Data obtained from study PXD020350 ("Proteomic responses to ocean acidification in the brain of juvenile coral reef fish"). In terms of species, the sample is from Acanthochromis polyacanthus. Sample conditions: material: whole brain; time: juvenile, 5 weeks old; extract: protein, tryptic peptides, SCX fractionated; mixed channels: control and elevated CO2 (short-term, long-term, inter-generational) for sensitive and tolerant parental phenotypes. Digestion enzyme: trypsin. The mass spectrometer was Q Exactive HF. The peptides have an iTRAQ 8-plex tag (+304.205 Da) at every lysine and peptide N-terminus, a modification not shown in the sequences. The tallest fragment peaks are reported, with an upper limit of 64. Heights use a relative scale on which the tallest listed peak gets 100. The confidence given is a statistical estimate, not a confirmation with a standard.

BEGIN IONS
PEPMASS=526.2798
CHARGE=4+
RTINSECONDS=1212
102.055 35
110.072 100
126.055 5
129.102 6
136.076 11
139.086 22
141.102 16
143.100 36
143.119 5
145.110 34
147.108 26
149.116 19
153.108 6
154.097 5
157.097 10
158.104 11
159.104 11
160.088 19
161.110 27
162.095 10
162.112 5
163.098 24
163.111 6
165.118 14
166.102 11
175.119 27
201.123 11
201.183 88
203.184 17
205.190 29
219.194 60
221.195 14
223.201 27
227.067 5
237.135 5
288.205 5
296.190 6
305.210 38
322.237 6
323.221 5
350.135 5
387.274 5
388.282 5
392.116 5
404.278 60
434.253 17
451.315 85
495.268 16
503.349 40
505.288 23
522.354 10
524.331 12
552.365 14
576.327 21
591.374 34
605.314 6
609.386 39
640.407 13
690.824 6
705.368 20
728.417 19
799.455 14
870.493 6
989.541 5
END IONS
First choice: VVHSFDM[Oxidation]EDIGTK (high, 99%)
Modified residues: oxidation on M7 | Calculated mass: 2101.0975 Da | Precursor error: -3.5 ppm | Bond coverage: 8 of 12 | Order taken from the database: S4-D6, M7-D9
Peak annotations:
- 102.055: imm(E)
- 110.072: imm(H)
- 296.190: y3-H2O^2+
- 305.210: whole tag
- 350.135: internal-SFD
- 404.278: b1
- 451.315: y1
- 495.268: b6^2+
- 503.349: b2
- 552.365: y2
- 591.374: y3-H2O
- 609.386: y3
- 640.407: b3
- 690.824: b9^2+
- 989.541: b6